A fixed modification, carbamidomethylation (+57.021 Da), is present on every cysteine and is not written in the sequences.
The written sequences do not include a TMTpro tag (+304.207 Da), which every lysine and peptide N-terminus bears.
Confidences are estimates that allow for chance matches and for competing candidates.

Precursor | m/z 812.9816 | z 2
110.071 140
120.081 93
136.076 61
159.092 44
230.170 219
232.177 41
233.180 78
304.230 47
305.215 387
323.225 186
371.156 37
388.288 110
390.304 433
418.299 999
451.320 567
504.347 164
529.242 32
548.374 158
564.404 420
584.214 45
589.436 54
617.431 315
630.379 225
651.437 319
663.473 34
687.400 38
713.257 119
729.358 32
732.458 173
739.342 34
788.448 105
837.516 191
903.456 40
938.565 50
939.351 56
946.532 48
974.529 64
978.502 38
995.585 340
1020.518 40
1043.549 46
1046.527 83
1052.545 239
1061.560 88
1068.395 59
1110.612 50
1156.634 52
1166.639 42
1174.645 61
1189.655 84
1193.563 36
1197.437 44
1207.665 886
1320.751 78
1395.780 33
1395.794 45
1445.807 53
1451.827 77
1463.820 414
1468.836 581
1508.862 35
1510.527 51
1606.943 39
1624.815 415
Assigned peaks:
451.320 y1
564.404 y2
651.437 y3
837.516 y4
938.565 y5
995.585 y6
1110.612 y7
1207.665 y8
418.299 b1
630.379 b3
687.400 b4
788.448 b5
974.529 b6
1061.560 b7
1174.645 b8
1189.655 y8-H2O
1043.549 b7-H2O
1156.634 b8-H2O
390.304 a1
946.532 a6
371.156 internal PDGT
159.092 imm. W
305.215 whole tag
Possible sequences:
* LPDGTWSLK (99%)
Calculated mass: 1623.9481 Da; Precursor mass error: +0.3 ppm; Explained intensity: 54%; Source protein: Dual specificity tyrosine-phosphorylation-regulated kinase 1A (Dyrk1a, Q63470); Neutral mass: 1623.949 Da; Residues whose order the peaks leave open: none

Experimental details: The material is from Rattus norvegicus. Conditions of this sample: material: hippocampus; time: young adult (8 weeks old at start); tmt mix: ethanol gavage and water gavage rats; fraction: 13. Enzyme used for proteolysis: trypsin. For these measurements the instrument was Q Exactive HF.